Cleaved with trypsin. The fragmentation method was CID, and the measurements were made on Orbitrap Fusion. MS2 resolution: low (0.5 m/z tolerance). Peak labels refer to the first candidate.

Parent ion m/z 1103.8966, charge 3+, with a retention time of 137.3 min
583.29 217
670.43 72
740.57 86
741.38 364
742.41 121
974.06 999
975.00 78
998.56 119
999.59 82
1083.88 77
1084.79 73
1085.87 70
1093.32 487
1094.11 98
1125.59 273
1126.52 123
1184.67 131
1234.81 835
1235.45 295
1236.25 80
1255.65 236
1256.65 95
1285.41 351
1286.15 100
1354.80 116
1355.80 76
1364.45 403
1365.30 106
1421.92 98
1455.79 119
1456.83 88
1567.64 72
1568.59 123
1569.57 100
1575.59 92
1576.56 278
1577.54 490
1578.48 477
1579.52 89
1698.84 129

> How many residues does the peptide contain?
It contains 25 residues.

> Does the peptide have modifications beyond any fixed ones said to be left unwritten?
Reportable modification: yes; a TMTpro tag on the N-terminus and a TMTpro tag on K21.

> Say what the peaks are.
998.56 → y5
1184.67 → y6 +W
1255.65 → y7 +A
1354.80 → y8 +V
1455.79 → y9 +T
1698.84 → y11 +GW
1093.32 → y17^2+
1285.41 → y21^2+
1364.45 → y23^2+ +SA
1421.92 → y24^2+ +D
583.29 → b2 +(tmtpro)-YD
670.43 → b3 +S
741.38 → b4 +A
1125.59 → b8
1568.59 → b24^2+
742.41 → b4 isotope
999.59 → y5 isotope
1126.52 → b8 isotope
1256.65 → y7 isotope
1355.80 → y8 isotope
1456.83 → y9 isotope

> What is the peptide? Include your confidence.
(tmtpro)-YDSAPATDGSGTALGWTVAWK(tmtpro)NNYR (0.99)

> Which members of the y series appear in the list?
y5, y6, y7, y8, y9, y11, y17, y21, y23 and y24.

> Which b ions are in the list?
b2, b3, b4, b8 and b24.